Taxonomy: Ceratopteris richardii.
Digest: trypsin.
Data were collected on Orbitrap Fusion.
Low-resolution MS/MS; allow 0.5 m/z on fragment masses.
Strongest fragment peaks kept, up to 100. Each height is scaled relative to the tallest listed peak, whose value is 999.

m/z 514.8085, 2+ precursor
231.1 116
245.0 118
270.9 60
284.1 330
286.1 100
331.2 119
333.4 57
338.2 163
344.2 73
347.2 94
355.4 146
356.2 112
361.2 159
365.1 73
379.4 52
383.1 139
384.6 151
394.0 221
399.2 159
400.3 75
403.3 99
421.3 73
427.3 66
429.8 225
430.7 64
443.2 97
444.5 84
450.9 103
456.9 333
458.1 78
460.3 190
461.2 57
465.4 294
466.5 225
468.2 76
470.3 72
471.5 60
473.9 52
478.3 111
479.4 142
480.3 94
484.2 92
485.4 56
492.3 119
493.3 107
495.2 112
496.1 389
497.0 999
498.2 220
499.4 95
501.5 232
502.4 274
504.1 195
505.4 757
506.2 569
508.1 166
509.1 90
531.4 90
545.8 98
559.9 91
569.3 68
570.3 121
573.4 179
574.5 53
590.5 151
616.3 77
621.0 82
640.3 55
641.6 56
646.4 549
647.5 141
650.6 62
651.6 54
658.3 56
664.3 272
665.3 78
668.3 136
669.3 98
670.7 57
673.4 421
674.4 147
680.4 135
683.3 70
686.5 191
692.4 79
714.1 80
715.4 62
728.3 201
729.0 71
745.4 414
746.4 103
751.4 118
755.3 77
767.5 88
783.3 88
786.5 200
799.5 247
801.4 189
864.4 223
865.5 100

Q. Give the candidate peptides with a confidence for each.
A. LGLVDAVVSR (99%)

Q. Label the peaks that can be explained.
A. [(284.1, "b3"), (344.2, "y3-NH3"), (361.2, "y3"), (365.1, "b4-H2O"), (383.1, "b4"), (460.3, "y4"), (461.2, "y4+i"), (470.3, "a5"), (505.4, "precursor-H2O(2+)"), (531.4, "y5"), (569.3, "b6"), (646.4, "y6"), (647.5, "y6+i"), (668.3, "b7"), (745.4, "y7"), (746.4, "y7+i"), (767.5, "b8")]

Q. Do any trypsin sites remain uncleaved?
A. No, none.

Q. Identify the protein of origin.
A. 3-hydroxyacyl-CoA dehydrogenase (KP509_04G080700, A0A8T2V124), residues 174 to 183.

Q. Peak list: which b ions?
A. b3, b4, b6, b7 and b8.